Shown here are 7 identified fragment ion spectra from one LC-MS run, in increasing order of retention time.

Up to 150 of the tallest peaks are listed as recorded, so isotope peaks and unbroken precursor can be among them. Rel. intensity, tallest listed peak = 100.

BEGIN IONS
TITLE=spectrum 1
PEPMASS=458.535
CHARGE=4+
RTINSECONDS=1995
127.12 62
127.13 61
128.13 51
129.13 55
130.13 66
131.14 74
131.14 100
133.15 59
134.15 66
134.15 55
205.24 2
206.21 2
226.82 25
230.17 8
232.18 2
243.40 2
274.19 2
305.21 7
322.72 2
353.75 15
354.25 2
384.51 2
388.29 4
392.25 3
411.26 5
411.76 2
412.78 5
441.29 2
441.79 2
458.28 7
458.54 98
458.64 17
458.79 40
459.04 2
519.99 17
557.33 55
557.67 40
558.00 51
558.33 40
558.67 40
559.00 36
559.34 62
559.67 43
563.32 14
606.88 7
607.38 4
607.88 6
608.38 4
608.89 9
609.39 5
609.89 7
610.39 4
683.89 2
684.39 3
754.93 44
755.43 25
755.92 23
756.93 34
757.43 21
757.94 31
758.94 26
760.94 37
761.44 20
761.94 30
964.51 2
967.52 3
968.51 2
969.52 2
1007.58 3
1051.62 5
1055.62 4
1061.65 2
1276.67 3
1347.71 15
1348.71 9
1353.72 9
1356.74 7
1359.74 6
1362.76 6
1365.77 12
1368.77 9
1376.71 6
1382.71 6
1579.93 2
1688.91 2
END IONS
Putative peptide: [+304.2071]-SK[+304.2071]GEDK[+304.2071]VR (prob. 90%)
Mods: a TMTpro tag on the N-terminus, a TMTpro tag on K2 and a TMTpro tag on K6 | Calculated mass: 1830.1145 Da
Ion assignments: 127.12 -> reporter, 127.13 -> reporter, 128.13 -> reporter, 129.13 -> reporter, 130.13 -> reporter, 131.14 -> reporter, 131.14 -> reporter, 133.15 -> reporter, 134.15 -> reporter, 134.15 -> reporter, 274.19 -> y2, 305.21 -> intact tag, 353.75 -> y3++, 354.25 -> y3++ isotope, 392.25 -> b1, 411.26 -> y4++, 411.76 -> y4++ isotope, 412.78 -> b2++, 441.29 -> b3++, 458.54 -> precursor++++, 458.79 -> precursor++++ isotope, 459.04 -> precursor++++ 2nd isotope, 519.99 -> b6+++, 563.32 -> b5++, 1007.58 -> y6

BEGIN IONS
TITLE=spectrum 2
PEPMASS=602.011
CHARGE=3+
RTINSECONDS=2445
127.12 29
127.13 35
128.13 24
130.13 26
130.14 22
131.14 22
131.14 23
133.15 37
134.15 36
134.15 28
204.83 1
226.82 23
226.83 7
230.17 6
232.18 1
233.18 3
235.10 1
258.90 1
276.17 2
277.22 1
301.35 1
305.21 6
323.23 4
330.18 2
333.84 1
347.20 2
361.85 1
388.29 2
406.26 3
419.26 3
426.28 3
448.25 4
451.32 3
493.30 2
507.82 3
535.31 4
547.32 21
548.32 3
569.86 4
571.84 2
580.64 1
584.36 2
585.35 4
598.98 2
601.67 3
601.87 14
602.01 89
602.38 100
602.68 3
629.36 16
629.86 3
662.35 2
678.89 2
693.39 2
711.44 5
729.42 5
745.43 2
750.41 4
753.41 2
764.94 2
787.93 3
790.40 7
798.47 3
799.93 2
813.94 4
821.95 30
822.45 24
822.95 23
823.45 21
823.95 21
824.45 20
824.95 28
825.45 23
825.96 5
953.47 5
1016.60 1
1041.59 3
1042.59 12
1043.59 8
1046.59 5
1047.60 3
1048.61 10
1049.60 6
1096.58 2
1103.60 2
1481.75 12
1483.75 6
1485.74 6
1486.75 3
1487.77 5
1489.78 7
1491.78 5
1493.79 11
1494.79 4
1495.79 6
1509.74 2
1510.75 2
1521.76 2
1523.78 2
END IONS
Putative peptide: [+304.2071]-NK[+304.2071]YGADVTATR (prob. 99%)
Mods: a TMTpro tag on the N-terminus and a TMTpro tag on K2 | Calculated mass: 1803.0136 Da
Ion assignments: 127.12 -> reporter, 127.13 -> reporter, 128.13 -> reporter, 130.13 -> reporter, 130.14 -> reporter, 131.14 -> reporter, 131.14 -> reporter, 133.15 -> reporter, 134.15 -> reporter, 134.15 -> reporter, 276.17 -> y2, 305.21 -> intact tag, 330.18 -> y3-NH3, 347.20 -> y3, 419.26 -> b1, 426.28 -> b2++, 448.25 -> y4, 507.82 -> b3++, 547.32 -> y5, 548.32 -> y5 isotope, 571.84 -> b5++, 602.01 -> precursor+++, 629.36 -> b6++, 629.86 -> b6++ isotope, 662.35 -> y6, 678.89 -> b7++, 693.39 -> y10++, 729.42 -> b8++, 764.94 -> b9++, 790.40 -> y8, 953.47 -> y9

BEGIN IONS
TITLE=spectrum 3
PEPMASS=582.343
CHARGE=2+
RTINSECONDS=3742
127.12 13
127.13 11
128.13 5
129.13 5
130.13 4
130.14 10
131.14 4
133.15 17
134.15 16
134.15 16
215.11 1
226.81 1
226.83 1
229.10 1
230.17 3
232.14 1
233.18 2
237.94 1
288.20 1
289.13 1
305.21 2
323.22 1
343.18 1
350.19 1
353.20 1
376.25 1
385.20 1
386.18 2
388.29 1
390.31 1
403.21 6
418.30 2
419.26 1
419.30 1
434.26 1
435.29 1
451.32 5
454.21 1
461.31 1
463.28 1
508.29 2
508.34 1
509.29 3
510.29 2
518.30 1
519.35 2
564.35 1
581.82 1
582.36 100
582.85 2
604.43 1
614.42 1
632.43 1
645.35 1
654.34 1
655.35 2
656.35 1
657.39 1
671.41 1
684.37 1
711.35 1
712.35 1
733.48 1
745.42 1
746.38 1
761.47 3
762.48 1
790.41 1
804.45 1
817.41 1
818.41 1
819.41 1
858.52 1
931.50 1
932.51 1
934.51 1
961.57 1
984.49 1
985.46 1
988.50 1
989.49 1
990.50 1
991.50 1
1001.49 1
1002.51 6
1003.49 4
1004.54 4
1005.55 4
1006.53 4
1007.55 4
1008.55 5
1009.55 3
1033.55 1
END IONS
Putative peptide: [+304.2071]-LTIEPMR (prob. 95%)
Mods: a TMTpro tag on the N-terminus | Calculated mass: 1162.6705 Da
Ion assignments: 127.12 -> reporter, 127.13 -> reporter, 128.13 -> reporter, 129.13 -> reporter, 130.13 -> reporter, 130.14 -> reporter, 131.14 -> reporter, 133.15 -> reporter, 134.15 -> reporter, 134.15 -> reporter, 289.13 -> y2-NH3, 305.21 -> intact tag, 385.20 -> y3-H2O, 386.18 -> y3-NH3, 390.31 -> a1, 403.21 -> y3, 418.30 -> b1, 419.30 -> b1 isotope, 519.35 -> b2, 604.43 -> a3, 614.42 -> b3-H2O, 632.43 -> b3, 746.38 -> y6, 761.47 -> b4, 858.52 -> b5

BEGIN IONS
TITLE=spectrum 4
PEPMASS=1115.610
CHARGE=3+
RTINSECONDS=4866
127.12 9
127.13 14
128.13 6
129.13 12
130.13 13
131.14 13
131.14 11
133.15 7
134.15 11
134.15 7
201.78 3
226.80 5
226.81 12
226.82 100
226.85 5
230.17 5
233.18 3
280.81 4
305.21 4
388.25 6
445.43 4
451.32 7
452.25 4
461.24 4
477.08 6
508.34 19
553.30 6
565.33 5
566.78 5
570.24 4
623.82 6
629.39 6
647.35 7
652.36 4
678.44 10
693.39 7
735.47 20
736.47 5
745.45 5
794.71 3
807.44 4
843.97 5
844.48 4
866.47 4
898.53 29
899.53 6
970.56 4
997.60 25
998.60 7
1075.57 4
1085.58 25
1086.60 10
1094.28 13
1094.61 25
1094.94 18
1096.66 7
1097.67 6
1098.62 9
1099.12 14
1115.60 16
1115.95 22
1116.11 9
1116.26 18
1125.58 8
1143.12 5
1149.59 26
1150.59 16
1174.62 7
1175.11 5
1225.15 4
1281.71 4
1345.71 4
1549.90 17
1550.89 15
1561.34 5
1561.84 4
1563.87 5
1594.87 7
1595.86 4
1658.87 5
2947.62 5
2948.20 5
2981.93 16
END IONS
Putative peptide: [+304.2071]-M[+15.9949]IQNNLDPVIAEHPENLVVYGGIGK[+304.2071] (prob. 99%)
Mods: a TMTpro tag on the N-terminus, oxidation on M1 and a TMTpro tag on K25 | Calculated mass: 3343.8095 Da
Ion assignments: 127.12 -> reporter, 127.13 -> reporter, 128.13 -> reporter, 129.13 -> reporter, 130.13 -> reporter, 131.14 -> reporter, 131.14 -> reporter, 133.15 -> reporter, 134.15 -> reporter, 134.15 -> reporter, 305.21 -> intact tag, 451.32 -> y1, 452.25 -> b1, 508.34 -> y2, 553.30 -> int. PENLV, 565.33 -> b2, 629.39 -> b3-CH4SO, 647.35 -> int. PVIAEH, 652.36 -> int. PENLVV, 678.44 -> y4, 693.39 -> b3, 735.47 -> y5, 736.47 -> y5 isotope, 807.44 -> b4, 843.97 -> y13++, 844.48 -> y13++ isotope, 898.53 -> y6, 899.53 -> y6 isotope, 970.56 -> b6-CH4SO, 997.60 -> y7, 998.60 -> y7 isotope, 1085.58 -> b7-CH4SO, 1086.60 -> b7-CH4SO isotope, 1094.28 -> precursor-CH4SO+++, 1094.61 -> precursor-CH4SO+++ isotope, 1094.94 -> precursor-CH4SO+++ 2nd isotope, 1096.66 -> y8, 1097.67 -> y8 isotope, 1098.62 -> y18++, 1099.12 -> y18++ isotope, 1115.60 -> precursor+++, 1149.59 -> b7, 1150.59 -> b7 isotope, 1174.62 -> b18++, 1175.11 -> b18++ isotope, 1281.71 -> b9-CH4SO, 1345.71 -> b9, 1549.90 -> y12, 1550.89 -> y12 isotope, 1594.87 -> b12-CH4SO, 1595.86 -> b12-CH4SO isotope, 1658.87 -> b12

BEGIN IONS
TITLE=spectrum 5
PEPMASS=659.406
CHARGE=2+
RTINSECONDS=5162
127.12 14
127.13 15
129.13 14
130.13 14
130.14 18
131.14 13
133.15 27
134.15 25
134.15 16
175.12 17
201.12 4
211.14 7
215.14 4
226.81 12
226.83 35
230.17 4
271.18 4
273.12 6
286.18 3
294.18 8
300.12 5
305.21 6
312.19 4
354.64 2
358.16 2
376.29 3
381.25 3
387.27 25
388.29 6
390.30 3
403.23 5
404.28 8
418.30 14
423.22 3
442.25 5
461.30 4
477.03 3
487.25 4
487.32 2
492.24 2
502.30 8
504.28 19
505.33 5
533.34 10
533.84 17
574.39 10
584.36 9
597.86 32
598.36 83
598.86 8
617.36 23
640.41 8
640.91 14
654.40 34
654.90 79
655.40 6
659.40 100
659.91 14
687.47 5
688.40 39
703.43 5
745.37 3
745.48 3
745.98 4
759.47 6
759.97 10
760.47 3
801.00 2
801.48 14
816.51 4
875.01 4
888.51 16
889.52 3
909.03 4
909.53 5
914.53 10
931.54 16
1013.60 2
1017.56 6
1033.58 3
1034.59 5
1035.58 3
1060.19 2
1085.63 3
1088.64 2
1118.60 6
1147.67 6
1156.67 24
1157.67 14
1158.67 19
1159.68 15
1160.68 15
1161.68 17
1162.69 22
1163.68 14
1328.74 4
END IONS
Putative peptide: [+304.2071]-VGLIEDVLR (prob. 90%)
Mods: a TMTpro tag on the N-terminus | Calculated mass: 1316.7988 Da
Ion assignments: 127.12 -> reporter, 127.13 -> reporter, 129.13 -> reporter, 130.13 -> reporter, 130.14 -> reporter, 131.14 -> reporter, 133.15 -> reporter, 134.15 -> reporter, 134.15 -> reporter, 175.12 -> y1, 271.18 -> y2-NH3, 305.21 -> intact tag, 376.29 -> a1, 387.27 -> y3, 404.28 -> b1, 461.30 -> b2, 502.30 -> y4, 574.39 -> b3, 659.40 -> precursor++, 659.91 -> precursor++ isotope, 687.47 -> b4, 816.51 -> b5, 914.53 -> y8, 931.54 -> b6
Probably mixed in: [+304.2071]-LSEK[+304.2071]ELPLTESLALTIDR, 4+, precursor 659.89. Ions: 403.23 -> y3, 504.28 -> y4, 505.33 -> b2, 617.36 -> y5, 688.40 -> y6, 801.48 -> y7, 888.51 -> y8, 1017.56 -> y9, 1118.60 -> y10, 1328.74 -> y12

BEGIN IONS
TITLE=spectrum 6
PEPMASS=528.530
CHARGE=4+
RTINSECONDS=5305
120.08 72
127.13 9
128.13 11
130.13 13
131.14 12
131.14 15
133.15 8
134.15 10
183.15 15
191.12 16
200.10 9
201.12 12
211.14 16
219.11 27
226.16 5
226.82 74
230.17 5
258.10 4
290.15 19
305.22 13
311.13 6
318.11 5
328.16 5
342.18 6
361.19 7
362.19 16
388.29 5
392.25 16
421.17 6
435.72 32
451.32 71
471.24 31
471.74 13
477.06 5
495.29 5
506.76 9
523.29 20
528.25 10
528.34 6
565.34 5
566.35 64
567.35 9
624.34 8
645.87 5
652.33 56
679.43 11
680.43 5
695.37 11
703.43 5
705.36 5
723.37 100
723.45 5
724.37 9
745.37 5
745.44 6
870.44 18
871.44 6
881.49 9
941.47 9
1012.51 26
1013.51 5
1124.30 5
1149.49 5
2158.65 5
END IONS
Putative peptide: [+304.2071]-SMEAFAAFASDLDK[+304.2071] (prob. 99%)
Mods: a TMTpro tag on the N-terminus and a TMTpro tag on K14 | Calculated mass: 2110.0902 Da
Ion assignments: 120.08 -> imm F, 127.13 -> reporter, 128.13 -> reporter, 130.13 -> reporter, 131.14 -> reporter, 131.14 -> reporter, 133.15 -> reporter, 134.15 -> reporter, 191.12 -> int. AF-CO, 219.11 -> int. AF, 226.16 -> y1++, 290.15 -> int. AFA, 305.22 -> intact tag, 361.19 -> int. AFAA, 392.25 -> b1, 421.17 -> int. FASD, 451.32 -> y1, 495.29 -> a2, 523.29 -> b2, 566.35 -> y2, 567.35 -> y2 isotope, 624.34 -> a3, 652.33 -> b3, 679.43 -> y3, 680.43 -> y3 isotope, 695.37 -> a4, 705.36 -> b4-H2O, 723.37 -> b4, 724.37 -> b4 isotope, 870.44 -> b5, 871.44 -> b5 isotope, 881.49 -> y5, 941.47 -> b6, 1012.51 -> b7, 1013.51 -> b7 isotope

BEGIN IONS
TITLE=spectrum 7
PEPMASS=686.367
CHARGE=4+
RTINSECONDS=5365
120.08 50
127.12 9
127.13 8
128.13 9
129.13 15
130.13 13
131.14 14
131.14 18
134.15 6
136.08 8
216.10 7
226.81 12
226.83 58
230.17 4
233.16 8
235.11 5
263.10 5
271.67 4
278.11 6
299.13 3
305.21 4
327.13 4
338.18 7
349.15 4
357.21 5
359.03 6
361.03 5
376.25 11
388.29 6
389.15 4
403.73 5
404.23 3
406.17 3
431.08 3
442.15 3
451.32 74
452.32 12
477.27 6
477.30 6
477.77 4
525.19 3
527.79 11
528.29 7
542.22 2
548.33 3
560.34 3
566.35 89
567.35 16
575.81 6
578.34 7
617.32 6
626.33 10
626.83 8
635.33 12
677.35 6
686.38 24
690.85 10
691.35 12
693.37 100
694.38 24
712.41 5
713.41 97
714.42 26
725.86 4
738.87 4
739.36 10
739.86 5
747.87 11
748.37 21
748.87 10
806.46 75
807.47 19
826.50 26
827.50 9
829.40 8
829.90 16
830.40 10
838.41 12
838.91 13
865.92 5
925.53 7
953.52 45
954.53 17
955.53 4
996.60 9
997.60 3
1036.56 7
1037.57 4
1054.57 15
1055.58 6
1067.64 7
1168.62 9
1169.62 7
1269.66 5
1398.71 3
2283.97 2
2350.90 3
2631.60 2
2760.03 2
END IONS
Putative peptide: [+304.2071]-ATTDLFTNTENYAGIIFDK[+304.2071] (prob. 99%)
Mods: a TMTpro tag on the N-terminus and a TMTpro tag on K19 | Calculated mass: 2741.4409 Da
Ion assignments: 120.08 -> imm F, 127.12 -> reporter, 127.13 -> reporter, 128.13 -> reporter, 129.13 -> reporter, 130.13 -> reporter, 131.14 -> reporter, 131.14 -> reporter, 134.15 -> reporter, 136.08 -> imm Y, 216.10 -> int. TN, 235.11 -> int. YA, 263.10 -> int. FD, 278.11 -> int. NY, 305.21 -> intact tag, 349.15 -> int. NYA, 357.21 -> y3++, 376.25 -> b1, 406.17 -> int. NYAG, 451.32 -> y1, 452.32 -> y1 isotope, 477.30 -> b2, 548.33 -> y2-H2O, 560.34 -> b3-H2O, 566.35 -> y2, 567.35 -> y2 isotope, 578.34 -> b3, 693.37 -> b4, 694.38 -> b4 isotope, 713.41 -> y3, 714.42 -> y3 isotope, 806.46 -> b5, 807.47 -> b5 isotope, 826.50 -> y4, 827.50 -> y4 isotope, 925.53 -> a6, 953.52 -> b6, 954.53 -> b6 isotope, 955.53 -> b6 2nd isotope, 996.60 -> y6, 997.60 -> y6 isotope, 1036.56 -> b7-H2O, 1037.57 -> b7-H2O isotope, 1054.57 -> b7, 1055.58 -> b7 isotope, 1067.64 -> y7, 1168.62 -> b8, 1169.62 -> b8 isotope, 1269.66 -> b9, 1398.71 -> b10

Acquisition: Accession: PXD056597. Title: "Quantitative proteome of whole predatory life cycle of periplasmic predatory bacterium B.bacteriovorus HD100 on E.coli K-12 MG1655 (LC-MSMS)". The sample derives from Bdellovibrio bacteriovorus HD100. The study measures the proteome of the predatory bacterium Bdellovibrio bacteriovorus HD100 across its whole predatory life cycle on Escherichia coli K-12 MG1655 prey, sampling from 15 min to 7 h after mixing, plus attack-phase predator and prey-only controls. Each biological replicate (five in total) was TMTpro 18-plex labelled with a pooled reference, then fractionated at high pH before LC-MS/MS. Enzyme used for proteolysis: trypsin. MS used: Orbitrap Fusion Lumos.